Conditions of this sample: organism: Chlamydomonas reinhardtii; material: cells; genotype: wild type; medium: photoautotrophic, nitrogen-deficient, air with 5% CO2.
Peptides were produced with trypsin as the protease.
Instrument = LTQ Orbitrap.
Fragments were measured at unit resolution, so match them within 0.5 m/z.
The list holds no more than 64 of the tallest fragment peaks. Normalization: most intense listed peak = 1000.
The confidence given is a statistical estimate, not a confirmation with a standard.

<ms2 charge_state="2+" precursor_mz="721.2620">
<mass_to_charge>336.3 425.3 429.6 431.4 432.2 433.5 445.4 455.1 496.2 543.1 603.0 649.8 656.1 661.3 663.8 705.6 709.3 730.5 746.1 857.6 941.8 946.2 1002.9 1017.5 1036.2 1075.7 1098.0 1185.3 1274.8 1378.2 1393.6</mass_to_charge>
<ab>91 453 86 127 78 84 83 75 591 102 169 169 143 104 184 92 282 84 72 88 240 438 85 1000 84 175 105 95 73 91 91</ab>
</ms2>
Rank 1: DGPAEM[+15.9949]EAEAPAS[+79.9663]A (90%)
Modified residues: oxidation on M6 and phosphorylation on S13; Elemental formula: C54H85N14O28PS; Precursor mass error: -1.5 ppm; Intensity explained: 47%; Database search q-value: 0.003; Residues the ladder does not order: D1-E7, A8-E9, P11-A12, S13-A14
Interpreted peaks: y4 425.3, y5 +A 496.2, b7 746.1, b9 +AE 946.2, b10 +A 1017.5, b12 +PA 1185.3